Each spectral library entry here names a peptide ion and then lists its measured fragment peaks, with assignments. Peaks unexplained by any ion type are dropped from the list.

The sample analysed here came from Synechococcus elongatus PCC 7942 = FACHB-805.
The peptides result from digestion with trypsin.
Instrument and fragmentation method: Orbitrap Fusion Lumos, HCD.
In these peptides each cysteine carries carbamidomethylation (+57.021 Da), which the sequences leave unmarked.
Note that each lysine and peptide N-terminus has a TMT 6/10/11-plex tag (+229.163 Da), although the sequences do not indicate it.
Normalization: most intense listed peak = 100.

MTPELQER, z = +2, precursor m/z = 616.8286
112.087 9 imm(R-17)
158.092 22 y1-17
175.119 100 y1
227.103 14 int. PE
230.170 96 cleaved tag
287.135 14 y2-17
304.162 9 y2
333.216 26 a1
361.211 50 b1
415.194 8 y3-17
434.264 12 a2
462.259 56 b2
468.245 8 int. PELQ
545.305 33 y4
607.823 11 p-18^2
660.359 14 a4
688.354 79 b4
754.374 9 y6-17
771.400 55 y6
773.449 11 a5
801.438 34 b5
872.447 34 y7
929.497 15 b6
Assignment confidence: 99%

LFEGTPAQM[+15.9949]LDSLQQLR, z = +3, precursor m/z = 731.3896
120.081 83 imm(F)
175.119 61 y1
230.170 100 cleaved tag
297.156 34 int. PAQ
343.254 26 b1
619.365 23 b3
676.386 35 b4
744.437 40 y6
749.441 29 a5
759.423 22 b5-18
777.434 89 b5
859.463 44 y7
945.524 29 b7
972.548 37 y8
1055.582 24 b8-18
Assignment confidence: 99%

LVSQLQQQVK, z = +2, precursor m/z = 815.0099
230.170 100 cleaved tag
315.260 12 a1
343.255 27 b1
376.276 36 y1
442.323 17 b2
475.344 7 y2
529.356 8 b3
603.405 7 y3
657.413 9 b4
770.498 10 b5
806.497 12 p-17^2
859.519 10 y5
898.553 7 b6
1026.616 7 b7
1154.673 7 b8
1187.697 8 y8
1286.759 8 y9
Assignment confidence: 99%